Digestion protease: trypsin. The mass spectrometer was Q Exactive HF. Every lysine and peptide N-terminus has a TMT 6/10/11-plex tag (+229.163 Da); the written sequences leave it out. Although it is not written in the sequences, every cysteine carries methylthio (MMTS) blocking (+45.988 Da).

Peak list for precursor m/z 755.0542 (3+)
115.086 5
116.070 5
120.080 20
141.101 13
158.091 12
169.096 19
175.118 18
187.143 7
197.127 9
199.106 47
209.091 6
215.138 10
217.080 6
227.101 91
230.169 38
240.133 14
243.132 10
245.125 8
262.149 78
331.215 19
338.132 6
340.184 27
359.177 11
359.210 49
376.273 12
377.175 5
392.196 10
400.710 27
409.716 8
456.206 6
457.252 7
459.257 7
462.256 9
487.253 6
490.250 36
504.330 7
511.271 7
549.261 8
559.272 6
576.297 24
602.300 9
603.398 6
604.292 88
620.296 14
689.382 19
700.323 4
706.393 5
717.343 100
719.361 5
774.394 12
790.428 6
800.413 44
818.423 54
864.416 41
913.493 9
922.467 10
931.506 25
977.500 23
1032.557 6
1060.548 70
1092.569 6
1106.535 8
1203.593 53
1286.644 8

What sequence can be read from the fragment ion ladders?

A neutral mass of 2262.141 Da follows from the precursor at m/z 755.0542 with charge 3+.

The y series goes from the C-terminus, and its starting value is water plus a proton (19.018):
y1 175.118: +156.100 = R
y2 262.149: +87.031 = S
y3 377.175: +115.026 = D
y5 549.261: +172.086 = a gap that may be A + T (this step gives no order)
y6 620.296: +71.035 = A
y7 717.343: +97.047 = P
y8 864.416: +147.073 = F
y9 977.500: +113.084 = L/I
y10 1106.535: +129.035 = E
y11 1203.593: +97.058 = P
From the final y ion to the whole peptide (MH+): 1059.56 = a stretch that the mass alone does not identify

b ladder, starting at 1.007 for a proton, read from the N-terminus:
b1 359.210: +358.203 = E with the terminal +229.16
b2 490.250: +131.040 = M
b3 604.292: +114.042 = N
b5 818.423: +214.131 = a gap that may be L/I + T (this step gives no order)
b6 931.506: +113.083 = L/I
b7 1060.548: +129.042 = E
b9 1286.644: +226.096 = a gap that may be E + P (this step gives no order)

So far the sequence reads EMN[gap 214.131]LEPELFPA[gap 172.086]DSR, with masses in place of the unread parts. Read L as L or I.

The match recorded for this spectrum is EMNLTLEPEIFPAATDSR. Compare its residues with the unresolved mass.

- LT: calculated 214.132, observed 214.131
- AT: calculated 172.085, observed 172.086
Its calculated mass is 2262.140 Da, and the precursor gives 2262.141.

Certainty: 0.99
What each peak is: y1 175.118, y2 262.149, y3 377.175, y5 549.261, y6 620.296, y7 717.343, y7^2+ 359.177, y8 864.416, y9 977.500, y10 1106.535, y11 1203.593, y11^2+ 602.300, b1 359.210, b2 490.250, b3 604.292, b5 818.423, b6 931.506, b7 1060.548, b9 1286.644, y1-NH3 158.091, y2-NH3 245.125, y7-NH3 700.323, b5-H2O 800.413, b6-H2O 913.493, a1 331.215, a2 462.256, a3 576.297, a5 790.428, a7 1032.557, internal PA-CO 141.101, internal PA 169.096, internal LT-CO 187.143, internal LT-H2O 197.127, internal EP-CO 199.106, internal EP-H2O 209.091, internal LT 215.138, internal TD 217.080, internal EP 227.101, internal PAA 240.133, internal LE 243.132, internal LEP 340.184, internal PAATD 456.206, internal PEIF 487.253, F immonium 120.080, cleaved tag 230.169